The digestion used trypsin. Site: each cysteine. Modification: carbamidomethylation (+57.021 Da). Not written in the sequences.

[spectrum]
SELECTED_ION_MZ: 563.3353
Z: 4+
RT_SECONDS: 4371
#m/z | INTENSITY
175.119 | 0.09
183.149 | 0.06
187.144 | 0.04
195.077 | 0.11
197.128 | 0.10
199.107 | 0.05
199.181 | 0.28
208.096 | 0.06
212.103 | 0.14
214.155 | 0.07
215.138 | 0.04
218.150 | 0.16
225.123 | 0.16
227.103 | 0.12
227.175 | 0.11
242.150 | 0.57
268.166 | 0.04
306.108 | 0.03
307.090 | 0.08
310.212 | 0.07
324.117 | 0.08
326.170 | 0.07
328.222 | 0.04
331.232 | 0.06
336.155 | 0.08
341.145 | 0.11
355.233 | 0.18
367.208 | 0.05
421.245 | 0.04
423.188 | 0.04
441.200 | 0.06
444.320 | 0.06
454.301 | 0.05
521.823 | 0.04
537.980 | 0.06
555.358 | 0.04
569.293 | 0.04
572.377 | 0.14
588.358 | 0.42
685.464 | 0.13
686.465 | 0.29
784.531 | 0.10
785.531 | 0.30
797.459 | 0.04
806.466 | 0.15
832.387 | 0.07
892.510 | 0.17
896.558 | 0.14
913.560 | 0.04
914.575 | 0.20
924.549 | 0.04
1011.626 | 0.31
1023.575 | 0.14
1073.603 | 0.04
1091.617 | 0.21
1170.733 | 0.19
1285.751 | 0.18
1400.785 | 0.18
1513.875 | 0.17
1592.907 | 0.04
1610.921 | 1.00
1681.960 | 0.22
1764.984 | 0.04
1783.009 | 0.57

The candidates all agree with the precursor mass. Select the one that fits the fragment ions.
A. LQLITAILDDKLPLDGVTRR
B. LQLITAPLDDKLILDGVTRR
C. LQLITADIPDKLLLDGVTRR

Candidate B.

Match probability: 99%
Peak annotations:
y1 175.119
y5 588.358
y9^2+ 521.823
y10 1170.733
y11 1285.751
y12 1400.785
y13 1513.875
y14 1610.921
y15 1681.960
y16 1783.009
b2 242.150
b3 355.233
y14-H2O 1592.907
y14-NH3^2+ 797.459
y16-H2O 1764.984
b2-NH3 225.123
a2 214.155
internal IT-CO 187.144
internal IT-H2O 197.128
internal LI-CO 199.181
internal IT 215.138
internal LI 227.175
internal LIT-H2O 310.212
internal PLD 326.170
internal LIT 328.222
internal PLDD 441.200
internal PLDDK 569.293